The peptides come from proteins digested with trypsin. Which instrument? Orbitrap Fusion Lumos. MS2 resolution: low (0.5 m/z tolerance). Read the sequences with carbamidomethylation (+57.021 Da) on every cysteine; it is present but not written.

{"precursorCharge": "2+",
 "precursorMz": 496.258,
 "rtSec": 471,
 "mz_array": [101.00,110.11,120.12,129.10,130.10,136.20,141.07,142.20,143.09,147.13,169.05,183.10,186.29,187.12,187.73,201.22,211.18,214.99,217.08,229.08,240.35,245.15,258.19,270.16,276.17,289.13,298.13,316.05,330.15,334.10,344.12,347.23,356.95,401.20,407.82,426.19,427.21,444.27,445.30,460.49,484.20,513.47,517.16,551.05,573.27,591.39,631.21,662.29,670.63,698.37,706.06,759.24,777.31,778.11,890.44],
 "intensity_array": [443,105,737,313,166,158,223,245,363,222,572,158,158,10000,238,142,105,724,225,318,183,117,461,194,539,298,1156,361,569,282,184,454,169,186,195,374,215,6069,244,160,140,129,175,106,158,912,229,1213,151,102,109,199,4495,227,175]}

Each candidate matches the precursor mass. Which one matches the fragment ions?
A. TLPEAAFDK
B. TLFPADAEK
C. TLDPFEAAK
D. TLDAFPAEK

TLDAFPAEK, choice D.

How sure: very strong
Interpreted peaks: immonium F at 120.12; y1-H2O at 129.10; y1 at 147.13; a2 at 187.12; b2 at 214.99; y2-H2O at 258.19; y2 at 276.17; y3 at 347.23; y4-H2O at 426.19; y4 at 444.27; y4 iso1 at 445.30; y5 at 591.39; y6 at 662.29; y7 at 777.31